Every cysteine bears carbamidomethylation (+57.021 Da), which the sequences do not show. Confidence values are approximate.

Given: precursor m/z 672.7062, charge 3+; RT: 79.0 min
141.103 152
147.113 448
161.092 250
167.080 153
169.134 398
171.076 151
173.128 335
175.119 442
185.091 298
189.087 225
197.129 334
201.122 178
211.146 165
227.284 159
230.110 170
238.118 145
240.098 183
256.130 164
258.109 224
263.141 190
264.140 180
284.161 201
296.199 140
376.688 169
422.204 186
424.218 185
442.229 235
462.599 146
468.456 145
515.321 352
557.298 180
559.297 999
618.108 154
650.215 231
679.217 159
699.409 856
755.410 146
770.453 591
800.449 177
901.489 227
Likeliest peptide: TSSLAPVVGTTTTTPSPSAIK (prob. 90%)
Modifications: none
Theoretical neutral mass: 2015.0787 Da
Precursor error: +9.0 ppm
Cleavages seen: 7 of 20
Protein match: Proline-rich protein PRCC (PRCC, Q92733)
Residues: 226-246
Taxon: Homo sapiens
Peak labels:
699.41: y7
147.11: y1
515.32: y5
161.09: a2
442.23: b5-H2O
901.49: y9
189.09: b2
258.11: b3-H2O
557.30: b6
201.12: y4-NH3++
800.45: y8
256.13: internal-PSA
171.08: b2-H2O
238.12: internal-PSA-H2O
296.20: internal-PVV

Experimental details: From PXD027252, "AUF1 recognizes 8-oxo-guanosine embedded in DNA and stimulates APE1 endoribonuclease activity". The sample was sourced from Homo sapiens. Proteolysis: trypsin. MS/MS on Q Exactive, fragmentation by HCD.